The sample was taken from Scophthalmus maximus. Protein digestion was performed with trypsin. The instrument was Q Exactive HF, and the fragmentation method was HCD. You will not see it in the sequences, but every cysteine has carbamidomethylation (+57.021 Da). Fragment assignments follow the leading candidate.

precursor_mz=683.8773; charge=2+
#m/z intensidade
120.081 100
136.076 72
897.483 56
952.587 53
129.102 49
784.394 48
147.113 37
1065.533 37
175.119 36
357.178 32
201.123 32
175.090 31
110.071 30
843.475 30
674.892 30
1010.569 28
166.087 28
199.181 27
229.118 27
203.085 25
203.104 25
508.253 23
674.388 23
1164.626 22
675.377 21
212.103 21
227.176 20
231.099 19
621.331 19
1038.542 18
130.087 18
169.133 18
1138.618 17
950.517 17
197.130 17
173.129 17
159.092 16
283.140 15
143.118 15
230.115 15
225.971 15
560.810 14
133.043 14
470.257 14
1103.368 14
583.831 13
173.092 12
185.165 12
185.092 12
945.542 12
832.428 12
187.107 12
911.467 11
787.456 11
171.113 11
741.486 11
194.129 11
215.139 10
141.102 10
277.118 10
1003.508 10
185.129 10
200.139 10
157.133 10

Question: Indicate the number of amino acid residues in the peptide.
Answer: The peptide is 11 residues long.

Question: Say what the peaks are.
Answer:
175.119,y1 +R
508.253,y4 +GFE
621.331,y5 +L
784.394,y6 +Y
897.483,y7 +L
1010.569,y8 +L
1138.618,y9 +Q
229.118,b2 +VE
357.178,b3 +Q
470.257,b4 +L
560.810,y9-H2O++
201.123,a2
120.081,imm. F
136.076,imm. Y

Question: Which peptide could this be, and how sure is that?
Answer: VEQLLYLGFER - 0.90